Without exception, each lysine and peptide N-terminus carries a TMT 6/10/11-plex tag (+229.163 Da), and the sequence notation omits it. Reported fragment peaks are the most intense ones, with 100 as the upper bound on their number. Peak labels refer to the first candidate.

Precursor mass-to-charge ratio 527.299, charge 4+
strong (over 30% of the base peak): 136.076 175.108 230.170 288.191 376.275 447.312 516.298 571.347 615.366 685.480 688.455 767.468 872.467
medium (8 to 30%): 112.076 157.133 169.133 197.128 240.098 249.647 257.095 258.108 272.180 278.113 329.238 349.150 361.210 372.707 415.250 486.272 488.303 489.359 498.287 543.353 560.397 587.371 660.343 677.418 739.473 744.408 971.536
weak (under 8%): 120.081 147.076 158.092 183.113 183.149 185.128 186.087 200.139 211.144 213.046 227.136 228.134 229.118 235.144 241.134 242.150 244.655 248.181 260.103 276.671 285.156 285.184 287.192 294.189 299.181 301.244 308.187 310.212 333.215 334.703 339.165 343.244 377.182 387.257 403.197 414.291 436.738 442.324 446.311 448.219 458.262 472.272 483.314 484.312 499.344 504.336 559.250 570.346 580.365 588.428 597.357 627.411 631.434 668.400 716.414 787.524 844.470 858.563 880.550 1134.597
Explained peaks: y2 at 447.312; y1 at 376.275; b3 at 516.298; y5 at 688.455; b6 at 872.467; immonium Y at 136.076; b4 at 615.366; cleaved tag at 230.170; y3 at 560.397; b5 at 744.408; int(YN) at 278.113; b2 at 415.250; b7 at 971.536; int(YNA) at 349.150; b3-H2O at 498.287; int(EQ) at 258.108; int(EQ-H2O) at 240.098; a3 at 488.303; a4 at 587.371; int(AL-CO) at 157.133; y4 at 631.434; y6 at 787.524; int(QV) at 228.134; int(NA) at 186.087; b1 at 287.192; int(VYNA) at 448.219; int(VYN) at 377.182; a5 at 716.414; int(QV-CO) at 200.139; int(NA-CO) at 158.092; int(NAV) at 285.156; b8 at 1134.597; a6 at 844.470; int(AL) at 185.128; y7 at 858.563; b4-H2O at 597.357; a2 at 387.257; int(VE) at 229.118; int(GAL) at 242.150
Candidates, best first:
1) GQTVEQVYNAVGALAK	almost certain, 99%
PTMs: only the fixed ones
Formula: C88[13C]8H158N22[15N]2O28
Monoisotopic mass: 2105.1886 Da
Species: Equus caballus
Observed mass: 2105.167 Da
Residues whose order the peaks leave open: none

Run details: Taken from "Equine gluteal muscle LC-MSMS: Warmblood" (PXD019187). Sample species: Equus caballus. For digestion, trypsin was used. Instrument: Q Exactive HF.